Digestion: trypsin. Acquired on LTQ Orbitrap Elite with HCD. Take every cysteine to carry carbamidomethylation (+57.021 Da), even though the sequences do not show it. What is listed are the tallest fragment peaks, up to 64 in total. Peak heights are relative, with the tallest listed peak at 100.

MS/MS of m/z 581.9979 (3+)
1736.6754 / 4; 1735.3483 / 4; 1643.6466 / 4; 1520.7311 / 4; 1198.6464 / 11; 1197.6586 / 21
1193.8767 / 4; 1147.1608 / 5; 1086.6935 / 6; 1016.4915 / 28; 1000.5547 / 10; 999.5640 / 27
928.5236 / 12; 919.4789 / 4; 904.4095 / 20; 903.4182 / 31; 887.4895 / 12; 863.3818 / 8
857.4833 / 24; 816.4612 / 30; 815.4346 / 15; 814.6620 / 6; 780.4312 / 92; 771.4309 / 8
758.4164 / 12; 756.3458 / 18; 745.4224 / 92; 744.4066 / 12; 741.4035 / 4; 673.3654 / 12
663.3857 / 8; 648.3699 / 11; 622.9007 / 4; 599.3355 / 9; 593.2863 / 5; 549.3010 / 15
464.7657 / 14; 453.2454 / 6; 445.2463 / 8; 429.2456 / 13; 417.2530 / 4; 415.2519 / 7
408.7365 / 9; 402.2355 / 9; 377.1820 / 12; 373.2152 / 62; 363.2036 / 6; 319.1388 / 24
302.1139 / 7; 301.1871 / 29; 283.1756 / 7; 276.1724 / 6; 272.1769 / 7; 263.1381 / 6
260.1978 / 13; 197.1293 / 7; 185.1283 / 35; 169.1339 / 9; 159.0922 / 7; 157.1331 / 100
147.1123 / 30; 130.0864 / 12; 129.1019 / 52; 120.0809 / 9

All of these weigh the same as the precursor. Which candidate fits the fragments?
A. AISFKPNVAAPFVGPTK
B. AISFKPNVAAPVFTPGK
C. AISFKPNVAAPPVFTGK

The answer is B, AISFKPNVAAPVFTPGK. For the b and y ions, the match counts are 19 for A, 21 for B and 18 for C.

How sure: 99%
Fragment annotation: F immonium = 120.0809 | y1-H2O = 129.1019 | y1-NH3 = 130.0864 | y1 = 147.1123 | a2 = 157.1331 | int. PV-CO = 169.1339 | b2 = 185.1283 | int. PV = 197.1293 | int. FK = 276.1724 | y3-H2O = 283.1756 | y3 = 301.1871 | int. SFK = 363.2036 | y7++ = 373.2152 | y4 = 402.2355 | y8++ = 408.7365 | b8++ = 429.2456 | int. PVFT = 445.2463 | int. PNVAA = 453.2454 | b9++ = 464.7657 | y5 = 549.3010 | y12++ = 599.3355 | y6 = 648.3699 | y13++ = 663.3857 | y7 = 745.4224 | b7 = 758.4164 | y15-H2O++ = 771.4309 | y15++ = 780.4312 | y8 = 816.4612 | b8 = 857.4833 | y9 = 887.4895 | b9 = 928.5236 | b10 = 999.5640 | y12 = 1197.6586